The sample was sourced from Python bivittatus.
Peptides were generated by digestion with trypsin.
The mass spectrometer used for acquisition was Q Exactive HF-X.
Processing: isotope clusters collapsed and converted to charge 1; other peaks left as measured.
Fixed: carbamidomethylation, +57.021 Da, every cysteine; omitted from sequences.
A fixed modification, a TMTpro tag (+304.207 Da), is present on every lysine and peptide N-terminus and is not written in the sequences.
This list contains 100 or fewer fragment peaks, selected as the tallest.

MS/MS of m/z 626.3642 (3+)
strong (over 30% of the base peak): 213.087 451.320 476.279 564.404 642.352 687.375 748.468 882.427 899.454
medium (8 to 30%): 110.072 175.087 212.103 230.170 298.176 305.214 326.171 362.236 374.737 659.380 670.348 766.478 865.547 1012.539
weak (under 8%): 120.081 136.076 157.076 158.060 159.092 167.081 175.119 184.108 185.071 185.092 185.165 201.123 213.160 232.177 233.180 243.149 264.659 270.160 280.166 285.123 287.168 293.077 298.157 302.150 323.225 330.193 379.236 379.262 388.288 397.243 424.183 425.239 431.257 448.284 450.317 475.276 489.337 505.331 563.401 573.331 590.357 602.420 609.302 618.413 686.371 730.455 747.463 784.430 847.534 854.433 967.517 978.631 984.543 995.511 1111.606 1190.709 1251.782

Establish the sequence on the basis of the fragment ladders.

For the precursor at m/z 626.3642 in charge state 3+, the neutral mass is 1876.071 Da.

y series, reading in from the C-terminus, initial value water plus a proton (19.018):
y1 451.320: +432.302 = K(+304.21)
y2 564.404: +113.084 = L/I
y? 766.478: +202.074 = perhaps A + M, or D + S (order unknown)
y? 865.547: +99.069 = V
y? 978.631: +113.084 = L/I
y? 1190.709: +212.078 = perhaps D + P (order unknown)
MH+ exceeds the last y ion by 686.37, corresponding to unidentified residues

Take a proton (1.007) as the start and read the b series from the N-terminus:
b1 362.236: +361.229 = G with the terminal +304.21
b2 476.279: +114.043 = N
b3 573.331: +97.052 = P
b4 687.375: +114.044 = N
b5 784.430: +97.055 = P
b6 899.454: +115.024 = D
b7 1012.539: +113.085 = L/I
b8 1111.606: +99.067 = V
MH+ - H2O - last b ion: 747.46 = unidentified residues

Partial sequence: GNPNPDLV<202.074>LK. Mass does not tell L from I, so L stands for either.

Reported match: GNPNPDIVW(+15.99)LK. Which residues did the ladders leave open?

The gap of 202.074 is W(+15.99), calculated 202.074.
Peptide mass: 1876.070 Da (calculated).

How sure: very likely, 90%
Marked peaks:
| m/z | ion |
|---|---|
| 159.092 | immonium W |
| 184.108 | internal NP-CO |
| 185.092 | internal PD-CO |
| 185.165 | internal IV-CO |
| 212.103 | internal NP |
| 213.087 | internal PD |
| 213.160 | internal IV |
| 302.150 | internal VW(+15.99) |
| 305.214 | cleaved tag |
| 326.171 | internal PDI |
| 362.236 | b_1 |
| 424.183 | internal PNPD |
| 425.239 | internal PDIV |
| 448.284 | a_2 |
| 451.320 | y_1 |
| 476.279 | b_2 |
| 564.404 | y_2 |
| 573.331 | b_3 |
| 659.380 | a_4 |
| 670.348 | b_4-NH3 |
| 687.375 | b_4 |
| 748.468 | y_3-H2O |
| 766.478 | y_3 |
| 784.430 | b_5 |
| 847.534 | y_4-H2O |
| 865.547 | y_4 |
| 882.427 | b_6-NH3 |
| 899.454 | b_6 |
| 978.631 | y_5 |
| 984.543 | a_7 |
| 995.511 | b_7-NH3 |
| 1012.539 | b_7 |
| 1111.606 | b_8 |
| 1190.709 | y_7 |